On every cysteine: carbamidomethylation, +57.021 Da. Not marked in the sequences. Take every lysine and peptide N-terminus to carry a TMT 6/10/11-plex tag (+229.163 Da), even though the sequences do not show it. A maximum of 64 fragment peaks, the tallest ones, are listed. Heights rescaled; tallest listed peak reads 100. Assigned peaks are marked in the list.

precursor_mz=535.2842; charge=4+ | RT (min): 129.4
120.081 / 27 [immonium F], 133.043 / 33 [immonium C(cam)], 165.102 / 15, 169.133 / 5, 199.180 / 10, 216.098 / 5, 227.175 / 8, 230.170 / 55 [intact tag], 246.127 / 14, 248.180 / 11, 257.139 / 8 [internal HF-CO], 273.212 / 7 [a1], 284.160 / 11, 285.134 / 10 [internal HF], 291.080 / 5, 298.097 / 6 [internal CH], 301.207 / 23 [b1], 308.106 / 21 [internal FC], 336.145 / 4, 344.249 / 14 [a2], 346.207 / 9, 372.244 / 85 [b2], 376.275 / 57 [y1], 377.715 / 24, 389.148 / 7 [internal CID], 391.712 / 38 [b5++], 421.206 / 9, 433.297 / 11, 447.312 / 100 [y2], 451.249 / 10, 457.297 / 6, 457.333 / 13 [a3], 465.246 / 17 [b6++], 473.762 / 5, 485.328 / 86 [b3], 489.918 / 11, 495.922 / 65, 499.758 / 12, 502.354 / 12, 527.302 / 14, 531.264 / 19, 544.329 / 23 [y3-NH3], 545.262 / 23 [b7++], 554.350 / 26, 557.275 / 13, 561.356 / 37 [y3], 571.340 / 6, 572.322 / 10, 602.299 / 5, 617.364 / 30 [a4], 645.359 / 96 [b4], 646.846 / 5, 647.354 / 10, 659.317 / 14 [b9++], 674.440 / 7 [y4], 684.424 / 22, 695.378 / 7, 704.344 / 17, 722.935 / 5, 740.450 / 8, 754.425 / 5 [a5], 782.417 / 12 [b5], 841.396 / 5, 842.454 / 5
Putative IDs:
#1 AALCHFCIDM[+15.9949]LNAK (90%)
Modifications: oxidation on M10
Formula: C87[13C]8H154N22[15N]2O25S3
Precursor mass error: +8.8 ppm
Protein's organism: Homo sapiens
Stretches of unproven order: I8-D9

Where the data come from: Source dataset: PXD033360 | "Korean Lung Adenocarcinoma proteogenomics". The sample under study is from Homo sapiens. Sample details: material: lung tissue; clinical group: never-smoker lung adenocarcinoma without EGFR or ALK alteration; extract: tryptic peptides, high-pH reversed-phase fraction, global proteome; fraction: 21. Enzymatic digestion was performed using trypsin. Fragmentation was carried out by HCD, with Q Exactive as the instrument.